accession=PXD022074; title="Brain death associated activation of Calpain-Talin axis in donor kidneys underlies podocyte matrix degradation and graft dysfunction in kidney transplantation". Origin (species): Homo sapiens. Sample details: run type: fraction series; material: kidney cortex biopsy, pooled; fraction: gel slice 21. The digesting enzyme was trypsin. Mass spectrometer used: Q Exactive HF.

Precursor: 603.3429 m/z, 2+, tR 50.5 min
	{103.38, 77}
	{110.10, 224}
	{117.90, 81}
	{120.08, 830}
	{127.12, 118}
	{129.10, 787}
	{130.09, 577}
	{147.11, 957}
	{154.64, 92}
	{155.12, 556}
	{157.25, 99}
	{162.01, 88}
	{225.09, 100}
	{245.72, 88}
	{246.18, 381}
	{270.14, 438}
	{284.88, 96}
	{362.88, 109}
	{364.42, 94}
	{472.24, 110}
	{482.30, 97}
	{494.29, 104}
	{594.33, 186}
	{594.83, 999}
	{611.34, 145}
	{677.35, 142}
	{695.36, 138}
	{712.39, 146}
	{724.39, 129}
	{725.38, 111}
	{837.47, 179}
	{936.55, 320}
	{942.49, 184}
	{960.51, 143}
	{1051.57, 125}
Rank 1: (+26.02)-KDVLETFTVK 90%
Modifications: an acetaldehyde adduct on the N-terminus
Monoisotopic mass: 1204.6703 Da
Error: +0.8 ppm
Explained intensity: 82%
Bonds covered: 8 of 9
Protein: CD9 antigen (CD9, P21926)
Taxon: Homo sapiens
Stretches of unproven order: F7-T8
Fragment assignments: 120.08 immonium F, 127.12 a(1), 129.10 y(1)-H2O, 130.09 y(1)-NH3, 147.11 y(1), 155.12 b(1), 246.18 y(2), 270.14 b(2), 472.24 b(8)-NH3(2+), 482.30 b(4), 494.29 y(4), 594.83 precursor-NH3(2+), 611.34 b(5), 695.36 b(6)-NH3, 712.39 b(6), 724.39 y(6), 837.47 y(7), 936.55 y(8), 942.49 b(8)-H2O, 960.51 b(8), 1051.57 y(9)